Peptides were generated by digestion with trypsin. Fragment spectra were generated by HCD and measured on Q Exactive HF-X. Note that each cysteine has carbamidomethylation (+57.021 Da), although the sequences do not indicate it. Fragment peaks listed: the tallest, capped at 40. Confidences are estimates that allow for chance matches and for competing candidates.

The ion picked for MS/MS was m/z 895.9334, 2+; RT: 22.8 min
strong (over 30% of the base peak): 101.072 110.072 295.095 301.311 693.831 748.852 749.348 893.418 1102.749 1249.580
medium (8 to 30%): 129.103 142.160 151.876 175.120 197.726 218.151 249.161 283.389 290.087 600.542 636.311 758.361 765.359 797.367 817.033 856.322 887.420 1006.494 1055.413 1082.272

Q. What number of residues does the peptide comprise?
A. It contains 15 residues.

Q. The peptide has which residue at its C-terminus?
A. Arginine, written R.

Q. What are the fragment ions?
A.
- 749.35: y13-NH3++
- 693.83: y12++
- 110.07: H immonium
- 1249.58: y11
- 748.85: y13-H2O++
- 101.07: Q immonium
- 893.42: y8
- 249.16: a2
- 887.42: precursor-NH3++
- 175.12: y1
- 1006.49: y9
- 765.36: y7
- 636.31: y6

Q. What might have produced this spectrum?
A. YLQHNEIQEVGSSMR
Reliability: 99%

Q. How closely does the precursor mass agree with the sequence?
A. Calculated m/z 895.9281 implies an error of +5.9 ppm.

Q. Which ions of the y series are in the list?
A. y1, y6, y7, y8, y9, y11 and y12.

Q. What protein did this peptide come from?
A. Fibromodulin (FMOD, Q06828), residues 206 to 220.

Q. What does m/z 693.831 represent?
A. At m/z 693.831: y12++, corresponding to the last 12 residues (HNEIQEVGSSMR), charge 2+.